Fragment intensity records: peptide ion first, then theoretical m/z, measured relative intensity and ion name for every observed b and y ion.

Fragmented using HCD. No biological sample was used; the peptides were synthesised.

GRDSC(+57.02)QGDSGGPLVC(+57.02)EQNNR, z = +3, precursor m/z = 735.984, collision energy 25
```text
| 175.119 | 0.05 | y(1)+
| 403.205 | 0.06 | y(3)+
| 410.672 | 0.13 | y(6)++
| 531.263 | 0.10 | y(4)+
| 539.204 | 0.09 | b(11)++
| 565.275 | 0.31 | y(9)++
| 587.731 | 0.13 | b(12)++
| 593.785 | 0.10 | y(10)++
| 644.273 | 0.30 | b(13)++
| 660.306 | 0.18 | y(5)+
| 693.807 | 0.16 | b(14)++
| 820.337 | 1.00 | y(6)+
| 876.326 | 0.08 | b(8)+
| 902.373 | 0.05 | b(17)++
| 919.405 | 0.36 | y(7)+
| 1020.380 | 0.06 | b(10)+
| 1077.401 | 0.34 | b(11)+
| 1129.542 | 0.11 | y(9)+
| 1287.538 | 0.10 | b(13)+
| 1386.607 | 0.05 | b(14)+
```

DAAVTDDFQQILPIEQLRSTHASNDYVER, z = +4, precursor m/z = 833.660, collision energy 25
```text
| 175.119 | 0.06 | y(1)+
| 187.071 | 0.34 | b(2)+
| 258.108 | 0.70 | b(3)+
| 357.177 | 0.18 | b(4)+
| 458.225 | 0.04 | b(5)+
| 566.293 | 0.04 | y(4)+
| 672.336 | 0.19 | y(17)+++
| 710.031 | 0.10 | y(18)+++
| 717.840 | 0.04 | y(12)++
| 747.726 | 0.04 | y(19)+++
| 774.382 | 0.03 | y(13)++
| 790.412 | 0.09 | y(20)+++
| 838.411 | 0.03 | y(14)++
| 882.121 | 0.03 | y(22)+++
| 902.932 | 0.07 | y(15)++
| 920.463 | 0.05 | y(23)+++
| 953.432 | 0.08 | y(8)+
| 958.805 | 0.07 | y(24)+++
| 959.474 | 0.13 | y(16)++
| 992.488 | 0.35 | y(25)+++
| 1008.001 | 1.00 | y(17)++
| 1025.511 | 0.11 | y(26)+++
| 1027.531 | 0.04 | b(18)++
| 1049.190 | 0.03 | y(27)+++
| 1064.543 | 0.53 | y(18)++
| 1071.047 | 0.03 | b(19)++
| 1121.085 | 0.31 | y(19)++
| 1121.571 | 0.27 | b(20)++
| 1185.114 | 0.17 | y(20)++
| 1249.143 | 0.07 | y(21)++
```

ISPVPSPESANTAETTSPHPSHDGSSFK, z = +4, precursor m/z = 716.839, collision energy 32
```text
| 201.123 | 0.48 | b(2)+
| 397.245 | 0.31 | b(4)+
| 525.267 | 0.23 | y(5)+
| 549.752 | 0.19 | y(10)++
| 598.278 | 0.37 | y(11)++
| 692.318 | 0.39 | y(13)++
| 742.842 | 0.72 | y(14)++
| 762.009 | 0.90 | y(22)+++
| 791.019 | 0.21 | y(23)+++
| 807.363 | 0.92 | y(15)++
| 823.370 | 0.22 | y(24)+++
| 842.882 | 1.00 | y(16)++
| 893.406 | 0.30 | y(17)++
| 950.427 | 0.41 | y(18)++
| 961.437 | 0.68 | y(9)+
| 1029.462 | 0.28 | y(20)++
| 1195.549 | 0.26 | y(11)+
```

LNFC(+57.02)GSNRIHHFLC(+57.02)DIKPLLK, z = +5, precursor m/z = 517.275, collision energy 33
```text
| 147.113 | 0.64 | y(1)+
| 187.144 | 0.08 | y(3)++
| 228.134 | 0.42 | b(2)+
| 235.670 | 0.10 | y(4)++
| 260.197 | 0.40 | y(2)+
| 356.260 | 0.38 | y(6)++
| 375.203 | 0.09 | b(3)+
| 461.932 | 0.15 | y(11)+++
| 470.334 | 1.00 | y(4)+
| 550.331 | 0.07 | y(9)++
| 598.429 | 0.19 | y(5)+
| 623.865 | 0.13 | y(10)++
| 683.379 | 0.83 | y(17)+++
| 692.394 | 0.21 | y(11)++
| 711.513 | 0.10 | y(6)+
| 736.722 | 0.59 | y(18)+++
| 986.570 | 0.10 | y(8)+
| 1099.654 | 0.12 | y(9)+
| 1246.723 | 0.09 | y(10)+
```

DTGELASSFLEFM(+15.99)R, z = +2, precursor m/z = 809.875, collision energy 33
```text
| 175.119 | 0.15 | y(1)+
| 217.082 | 0.42 | b(2)+
| 274.103 | 0.18 | b(3)+
| 322.154 | 0.08 | y(2)+
| 403.146 | 0.78 | b(4)+
| 469.223 | 0.27 | y(3)+
| 516.230 | 0.27 | b(5)+
| 587.267 | 0.19 | b(6)+
| 598.265 | 0.31 | y(4)+
| 674.299 | 0.04 | b(7)+
| 711.349 | 0.29 | y(5)+
| 752.361 | 0.01 | y(13)++
| 761.331 | 0.03 | b(8)+
| 858.418 | 0.29 | y(6)+
| 908.400 | 0.01 | b(9)+
| 945.450 | 0.41 | y(7)+
| 1032.482 | 1.00 | y(8)+
| 1103.519 | 0.90 | y(9)+
| 1216.603 | 0.38 | y(10)+
| 1345.646 | 0.03 | y(11)+
| 1402.667 | 0.06 | y(12)+
```

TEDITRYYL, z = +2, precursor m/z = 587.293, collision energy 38
```text
| 132.102 | 0.09 | y(1)+
| 231.098 | 0.35 | b(2)+
| 295.165 | 0.07 | y(2)+
| 346.124 | 0.26 | b(3)+
| 358.682 | 0.02 | b(6)++
| 459.209 | 0.01 | b(4)+
| 560.256 | 0.01 | b(5)+
| 614.330 | 0.11 | y(4)+
| 715.377 | 0.52 | y(5)+
| 716.357 | 0.31 | b(6)+
| 828.461 | 0.44 | y(6)+
| 879.421 | 0.06 | b(7)+
| 943.488 | 1.00 | y(7)+
| 1042.484 | 0.02 | b(8)+
| 1072.531 | 0.12 | y(8)+
```

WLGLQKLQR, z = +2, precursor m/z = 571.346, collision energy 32
```text
| 175.119 | 0.14 | y(1)+
| 300.171 | 0.13 | b(2)+
| 303.178 | 0.07 | y(2)+
| 336.711 | 0.02 | y(5)++
| 357.192 | 0.12 | b(3)+
| 393.253 | 0.03 | y(6)++
| 416.262 | 0.11 | y(3)+
| 421.764 | 0.31 | y(7)++
| 470.276 | 0.01 | b(4)+
| 478.306 | 0.32 | y(8)++
| 544.357 | 0.15 | y(4)+
| 598.335 | 0.01 | b(5)+
| 672.415 | 0.23 | y(5)+
| 785.499 | 0.07 | y(6)+
| 839.514 | 0.01 | b(7)+
| 842.521 | 1.00 | y(7)+
| 955.605 | 0.16 | y(8)+
```

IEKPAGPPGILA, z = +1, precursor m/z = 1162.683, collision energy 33
```text
| 371.229 | 0.03 | b(3)+
| 470.297 | 0.13 | y(5)+
| 567.350 | 1.00 | y(6)+
| 596.340 | 0.08 | b(6)+
| 624.372 | 0.18 | y(7)+
| 695.409 | 0.03 | y(8)+
| 792.461 | 0.37 | y(9)+
| 847.467 | 0.04 | b(9)+
| 920.556 | 0.20 | y(10)+
| 960.551 | 0.10 | b(10)+
| 1073.635 | 0.05 | b(11)+
```

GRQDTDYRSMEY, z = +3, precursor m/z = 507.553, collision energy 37
```text
| 182.081 | 1.00 | y(1)+
| 214.130 | 0.15 | b(2)+
| 229.111 | 0.01 | b(4)++
| 279.635 | 0.02 | b(5)++
| 337.149 | 0.01 | b(6)++
| 342.188 | 0.07 | b(3)+
| 424.684 | 0.01 | y(6)++
| 442.164 | 0.01 | y(3)+
| 457.215 | 0.41 | b(4)+
| 496.731 | 0.36 | b(8)++
| 540.247 | 0.32 | b(9)++
| 558.263 | 0.06 | b(5)+
| 605.767 | 0.15 | b(10)++
| 670.288 | 0.26 | b(11)++
| 673.290 | 0.96 | b(6)+
| 685.297 | 0.07 | y(5)+
| 836.353 | 0.06 | b(7)+
| 848.361 | 0.06 | y(6)+
| 963.388 | 0.03 | y(7)+
| 1079.486 | 0.01 | b(9)+
```

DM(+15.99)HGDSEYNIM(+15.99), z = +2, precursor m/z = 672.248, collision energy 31
```text
| 166.053 | 1.00 | y(1)+
| 263.070 | 0.01 | b(2)+
| 279.137 | 0.46 | y(2)+
| 393.180 | 0.05 | y(3)+
| 394.629 | 0.02 | b(7)++
| 400.129 | 0.05 | b(3)+
| 457.150 | 0.03 | b(4)+
| 476.161 | 0.03 | b(8)++
| 533.183 | 0.06 | b(9)++
| 556.244 | 0.02 | y(4)+
| 572.177 | 0.08 | b(5)+
| 589.725 | 0.04 | b(10)++
| 659.209 | 0.04 | b(6)+
| 788.252 | 0.24 | b(7)+
| 951.315 | 0.20 | b(8)+
| 1065.358 | 0.52 | b(9)+
| 1178.442 | 0.15 | b(10)+
```

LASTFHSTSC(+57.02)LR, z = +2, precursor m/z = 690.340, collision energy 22
```text
| 175.119 | 0.13 | y(1)+
| 185.128 | 0.11 | b(2)+
| 504.240 | 0.09 | y(8)++
| 520.277 | 0.16 | b(5)+
| 535.266 | 0.07 | y(4)+
| 554.764 | 0.08 | y(9)++
| 598.280 | 1.00 | y(10)++
| 633.798 | 0.13 | y(11)++
| 636.313 | 0.23 | y(5)+
| 657.336 | 0.18 | b(6)+
| 723.345 | 0.41 | y(6)+
| 744.367 | 0.11 | b(7)+
| 860.404 | 0.44 | y(7)+
| 1007.473 | 0.15 | y(8)+
| 1205.562 | 0.06 | b(11)+
```

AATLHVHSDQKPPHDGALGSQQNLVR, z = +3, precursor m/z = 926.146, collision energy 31
```text
| 143.081 | 0.02 | b(2)+
| 175.119 | 0.09 | y(1)+
| 244.129 | 0.10 | b(3)+
| 274.187 | 0.01 | y(2)+
| 357.213 | 0.02 | b(4)+
| 494.272 | 0.31 | b(5)+
| 593.341 | 0.29 | b(6)+
| 594.810 | 0.02 | b(11)++
| 643.336 | 0.08 | b(12)++
| 691.862 | 0.03 | b(13)++
| 697.860 | 0.16 | y(13)++
| 730.399 | 0.12 | b(7)+
| 746.387 | 0.12 | y(14)++
| 757.432 | 0.01 | y(6)+
| 760.392 | 0.06 | b(14)++
| 794.913 | 1.00 | y(15)++
| 817.432 | 0.05 | b(8)+
| 817.905 | 0.18 | b(15)++
| 844.464 | 0.03 | y(7)+
| 846.416 | 0.03 | b(16)++
| 858.961 | 0.05 | y(16)++
| 881.935 | 0.07 | b(17)++
| 901.485 | 0.15 | y(8)+
| 922.990 | 0.07 | y(17)++
| 932.458 | 0.12 | b(9)+
| 938.477 | 0.04 | b(18)++
| 966.987 | 0.02 | b(19)++
| 980.503 | 0.04 | y(18)++
| 1014.569 | 0.10 | y(9)+
| 1024.019 | 0.14 | y(19)++
| 1060.517 | 0.07 | b(10)+
| 1085.606 | 0.03 | y(10)+
| 1092.549 | 0.38 | y(20)++
| 1142.083 | 0.13 | y(21)++
| 1142.628 | 0.46 | y(11)+
| 1188.612 | 0.22 | b(11)+
| 1210.613 | 0.08 | y(22)++
| 1257.655 | 0.16 | y(12)+
| 1394.714 | 0.06 | y(13)+
| 1491.766 | 0.10 | y(14)+
| 1588.819 | 0.16 | y(15)+
```

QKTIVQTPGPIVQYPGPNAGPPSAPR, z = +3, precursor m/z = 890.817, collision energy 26
```text
| 175.119 | 0.07 | y(1)+
| 272.172 | 0.11 | y(2)+
| 312.677 | 0.04 | y(6)++
| 343.209 | 0.04 | y(3)+
| 430.241 | 0.03 | y(4)+
| 433.728 | 0.05 | y(9)++
| 482.254 | 0.13 | y(10)++
| 510.765 | 0.40 | y(11)++
| 527.294 | 0.05 | y(5)+
| 559.291 | 0.95 | y(12)++
| 570.361 | 0.11 | b(5)+
| 582.343 | 0.07 | b(11)++
| 624.346 | 0.17 | y(6)+
| 631.877 | 0.11 | b(12)++
| 640.823 | 0.20 | y(13)++
| 681.368 | 0.26 | y(7)+
| 695.906 | 0.09 | b(13)++
| 698.420 | 0.08 | b(6)+
| 752.405 | 0.07 | y(8)+
| 777.438 | 0.10 | b(14)++
| 799.467 | 0.13 | b(7)+
| 866.448 | 0.08 | y(9)+
| 887.965 | 0.09 | y(18)++
| 936.492 | 0.08 | y(19)++
| 953.541 | 0.04 | b(9)+
| 963.501 | 0.12 | y(10)+
| 1020.522 | 0.87 | y(11)+
| 1050.594 | 0.06 | b(10)+
| 1117.575 | 1.00 | y(12)+
| 1163.678 | 0.07 | b(11)+
| 1262.747 | 0.08 | b(12)+
| 1280.638 | 0.08 | y(13)+
| 1390.805 | 0.06 | b(13)+
| 1408.697 | 0.04 | y(14)+
| 1553.869 | 0.12 | b(14)+
```

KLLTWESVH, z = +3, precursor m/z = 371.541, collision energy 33
```text
| 156.077 | 1.00 | y(1)+
| 171.592 | 0.01 | y(3)++
| 242.186 | 0.03 | b(2)+
| 255.145 | 0.07 | y(2)+
| 342.177 | 0.11 | y(3)+
| 355.270 | 0.05 | b(3)+
| 456.318 | 0.05 | b(4)+
| 471.220 | 0.07 | y(4)+
| 642.397 | 0.01 | b(5)+
| 657.299 | 0.01 | y(5)+
```